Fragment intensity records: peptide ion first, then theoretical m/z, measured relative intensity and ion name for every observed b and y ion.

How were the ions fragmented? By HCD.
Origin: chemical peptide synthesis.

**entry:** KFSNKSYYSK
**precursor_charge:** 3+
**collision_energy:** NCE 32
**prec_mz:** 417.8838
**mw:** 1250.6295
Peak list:
147.113|962 <y1>
199.108|203 <y3++>
234.145|1000 <y2>
397.208|834 <y3>
445.224|131 <y7++>
477.246|327 <b4>
488.740|508 <y8++>
560.271|525 <y4>
562.275|402 <y9++>
647.304|762 <y5>
889.441|124 <y7>

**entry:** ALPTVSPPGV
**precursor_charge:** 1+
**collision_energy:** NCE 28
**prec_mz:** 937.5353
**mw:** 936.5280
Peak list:
175.108|2 <y2>
185.128|3 <b2>
272.160|72 <y3>
282.181|5 <b3>
369.213|1000 <y4>
383.229|13 <b4>
456.245|188 <y5>
555.314|6 <y6>
569.329|41 <b6>
656.361|1 <y7>
666.382|17 <b7>
753.414|97 <y8>
763.435|3 <b8>
820.456|4 <b9>
866.498|2 <y9>

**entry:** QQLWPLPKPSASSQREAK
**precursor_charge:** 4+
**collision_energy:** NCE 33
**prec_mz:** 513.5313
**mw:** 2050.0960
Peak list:
147.113|168 <y1>
218.150|118 <y2>
240.133|18 <y6+++>
257.124|63 <b2>
354.184|67 <y10+++>
370.208|24 <b3>
403.212|27 <y7++>
429.233|149 <y12+++>
438.730|35 <y8++>
466.928|34 <y13+++>
482.246|31 <y9++>
499.279|362 <y14+++>
530.773|984 <y10++>
556.288|123 <b4>
561.306|135 <y15+++>
594.820|124 <y11++>
635.671|23 <b17+++>
643.347|1000 <y12++>
699.889|104 <y13++>
718.384|55 <y6>
748.415|433 <y14++>
766.425|21 <b6>
805.416|72 <y7>
841.455|28 <y15++>
876.453|27 <y8>
963.485|59 <y9>
1060.538|330 <y10>
1285.686|16 <y12>

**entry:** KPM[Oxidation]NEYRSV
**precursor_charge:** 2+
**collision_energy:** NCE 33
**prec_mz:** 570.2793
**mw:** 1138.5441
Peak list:
118.086|17 <y1>
205.118|62 <y2>
226.155|135 <b2>
361.219|49 <y3>
373.190|21 <b3>
457.705|22 <y7++>
468.224|60 <b7++>
487.233|12 <b4>
506.232|1000 <y8++>
511.740|63 <b8++>
524.283|320 <y4>
616.276|78 <b5>
653.325|109 <y5>
767.368|469 <y6>
779.339|36 <b6>
914.404|280 <y7>
1011.456|538 <y8>

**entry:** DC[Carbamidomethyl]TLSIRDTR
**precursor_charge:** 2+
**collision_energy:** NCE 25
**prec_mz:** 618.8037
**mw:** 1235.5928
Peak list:
175.119|28 <y1>
276.065|15 <b2>
276.167|1000 <y2>
377.113|12 <b3>
391.194|14 <y3>
561.290|328 <y9++>
846.414|47 <b7>
961.441|839 <b8>
1062.488|11 <b9>